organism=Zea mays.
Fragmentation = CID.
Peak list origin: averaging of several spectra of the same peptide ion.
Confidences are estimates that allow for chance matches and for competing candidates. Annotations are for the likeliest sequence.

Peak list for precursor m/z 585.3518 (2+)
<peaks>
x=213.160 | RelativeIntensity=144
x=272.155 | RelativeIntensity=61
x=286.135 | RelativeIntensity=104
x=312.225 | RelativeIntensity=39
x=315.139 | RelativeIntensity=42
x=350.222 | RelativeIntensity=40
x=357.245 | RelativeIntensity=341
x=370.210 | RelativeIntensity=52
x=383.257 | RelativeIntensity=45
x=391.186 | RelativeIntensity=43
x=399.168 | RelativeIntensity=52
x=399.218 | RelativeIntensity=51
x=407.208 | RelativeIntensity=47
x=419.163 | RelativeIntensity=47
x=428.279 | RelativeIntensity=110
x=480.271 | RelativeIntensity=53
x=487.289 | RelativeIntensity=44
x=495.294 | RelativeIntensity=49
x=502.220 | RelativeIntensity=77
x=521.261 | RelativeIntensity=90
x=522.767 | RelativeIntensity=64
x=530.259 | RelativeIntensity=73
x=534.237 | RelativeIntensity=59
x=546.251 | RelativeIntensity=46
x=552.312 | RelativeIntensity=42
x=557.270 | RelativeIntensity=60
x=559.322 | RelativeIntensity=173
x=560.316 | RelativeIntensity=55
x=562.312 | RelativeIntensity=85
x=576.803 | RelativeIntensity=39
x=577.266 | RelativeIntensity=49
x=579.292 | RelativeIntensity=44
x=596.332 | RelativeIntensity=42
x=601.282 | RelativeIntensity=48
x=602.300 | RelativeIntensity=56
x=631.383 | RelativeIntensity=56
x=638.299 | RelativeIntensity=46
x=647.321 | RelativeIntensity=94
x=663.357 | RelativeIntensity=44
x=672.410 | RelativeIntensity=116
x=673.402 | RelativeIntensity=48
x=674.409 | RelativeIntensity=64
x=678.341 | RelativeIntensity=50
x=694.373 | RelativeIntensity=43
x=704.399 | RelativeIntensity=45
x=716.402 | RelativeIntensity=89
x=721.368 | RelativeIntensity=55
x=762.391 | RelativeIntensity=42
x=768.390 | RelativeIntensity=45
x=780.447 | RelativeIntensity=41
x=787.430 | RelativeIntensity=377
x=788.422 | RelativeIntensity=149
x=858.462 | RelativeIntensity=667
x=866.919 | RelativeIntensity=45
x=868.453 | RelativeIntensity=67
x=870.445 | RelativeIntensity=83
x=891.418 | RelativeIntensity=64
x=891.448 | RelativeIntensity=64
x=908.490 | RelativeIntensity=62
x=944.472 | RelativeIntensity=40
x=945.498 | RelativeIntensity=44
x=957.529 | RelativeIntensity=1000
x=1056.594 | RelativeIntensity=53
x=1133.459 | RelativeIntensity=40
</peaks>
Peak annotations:
- 357.245: y3
- 428.279: y4
- 559.322: y5
- 672.410: y6
- 787.430: y7
- 858.462: y8
- 957.529: y9
- 1056.594: y10
- 213.160: b2
- 312.225: b3
- 383.257: b4
- 480.271: b5-18
- 286.135: int. VAD
- 399.218: int. VADI
- 560.316: y5 isotope
- 673.402: y6 isotope
- 788.422: y7 isotope
Candidate: LVVADIMAPLK, 0.99
Formula: C54H96N12O14S | Calculated monoisotopic mass: 1168.6890 Da | Cleavages seen: 8 of 10